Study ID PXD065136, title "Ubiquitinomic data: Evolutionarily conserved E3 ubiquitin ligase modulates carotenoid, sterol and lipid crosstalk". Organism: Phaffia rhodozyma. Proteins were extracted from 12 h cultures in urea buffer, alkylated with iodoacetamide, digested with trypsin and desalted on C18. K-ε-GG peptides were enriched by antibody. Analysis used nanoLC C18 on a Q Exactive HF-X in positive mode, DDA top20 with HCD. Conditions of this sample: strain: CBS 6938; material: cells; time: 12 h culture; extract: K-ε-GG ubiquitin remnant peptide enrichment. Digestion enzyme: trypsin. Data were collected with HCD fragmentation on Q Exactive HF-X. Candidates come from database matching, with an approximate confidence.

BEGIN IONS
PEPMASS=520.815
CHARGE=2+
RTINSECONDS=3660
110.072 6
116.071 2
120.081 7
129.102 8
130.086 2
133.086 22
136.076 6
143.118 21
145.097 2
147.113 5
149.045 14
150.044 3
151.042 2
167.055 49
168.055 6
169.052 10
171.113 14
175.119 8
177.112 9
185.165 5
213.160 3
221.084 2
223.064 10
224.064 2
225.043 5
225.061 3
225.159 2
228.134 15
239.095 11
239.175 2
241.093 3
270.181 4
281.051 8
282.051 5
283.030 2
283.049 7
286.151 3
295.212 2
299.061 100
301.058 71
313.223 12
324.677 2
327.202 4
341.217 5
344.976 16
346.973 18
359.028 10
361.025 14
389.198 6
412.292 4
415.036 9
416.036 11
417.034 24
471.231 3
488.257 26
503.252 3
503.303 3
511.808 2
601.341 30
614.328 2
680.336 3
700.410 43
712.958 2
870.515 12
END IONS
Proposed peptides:
1. GLGIVLGQQR, 99%
PTMs: none
Monoisotopic mass: 1039.6138 Da
Share of listed intensity explained: 27%
Cleavages seen: 6 of 9
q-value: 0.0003
Source protein: Predicted kinase (A0A0F7SJ25)
Protein positions: 292-301
Precursor neutral mass: 1039.615 Da
Peak labels: {"y1": 175.119, "y4": 488.257, "y5": 601.341, "y6": 700.410, "y8": 870.515, "b2": 171.113, "b3": 228.134, "b4": 341.217, "y2-NH3": 286.151, "y4-NH3": 471.231, "a2": 143.118, "a4": 313.223, "parent-H2O²⁺": 511.808, "GIV internal": 270.181}